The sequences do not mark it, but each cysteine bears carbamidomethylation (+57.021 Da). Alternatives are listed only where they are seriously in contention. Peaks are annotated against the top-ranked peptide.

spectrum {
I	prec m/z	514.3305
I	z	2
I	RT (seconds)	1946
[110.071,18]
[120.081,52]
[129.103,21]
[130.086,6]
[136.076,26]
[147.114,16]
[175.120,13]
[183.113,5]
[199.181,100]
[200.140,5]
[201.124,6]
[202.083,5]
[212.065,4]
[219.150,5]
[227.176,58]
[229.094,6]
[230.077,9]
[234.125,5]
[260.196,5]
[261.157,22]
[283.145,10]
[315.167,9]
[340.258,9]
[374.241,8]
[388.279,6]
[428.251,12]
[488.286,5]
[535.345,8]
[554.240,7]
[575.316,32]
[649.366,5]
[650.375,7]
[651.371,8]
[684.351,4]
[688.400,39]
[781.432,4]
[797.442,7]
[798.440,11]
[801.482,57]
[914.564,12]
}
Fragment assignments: 129.10: y1-H2O, 130.09: y1-NH3, 147.11: y1, 183.11: LS-H2O internal, 199.18: a2, 201.12: LS internal, 202.08: SN internal, 227.18: b2, 261.16: y2, 315.17: LSN internal, 340.26: b3, 374.24: y3, 428.25: LLSN internal, 488.29: y4, 575.32: y5, 688.40: y6, 801.48: y7, 914.56: y8
Peptide matches:
1. LLLLSNINK	0.99
Mods: none
Calculated monoisotopic mass: 1026.6437 Da
Precursor mass error: +2.6 ppm
Share of listed intensity explained: 65%
Cleavages seen: 8 of 8
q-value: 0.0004
Observed mass: 1026.646 Da

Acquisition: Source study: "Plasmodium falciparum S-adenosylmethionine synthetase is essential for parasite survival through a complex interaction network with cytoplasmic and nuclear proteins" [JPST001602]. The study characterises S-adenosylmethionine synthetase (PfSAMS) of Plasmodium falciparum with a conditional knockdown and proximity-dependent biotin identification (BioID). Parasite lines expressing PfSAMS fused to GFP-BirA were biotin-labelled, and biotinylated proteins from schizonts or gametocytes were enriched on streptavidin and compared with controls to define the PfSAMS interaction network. Digestion protease: trypsin. Fragmented using HCD.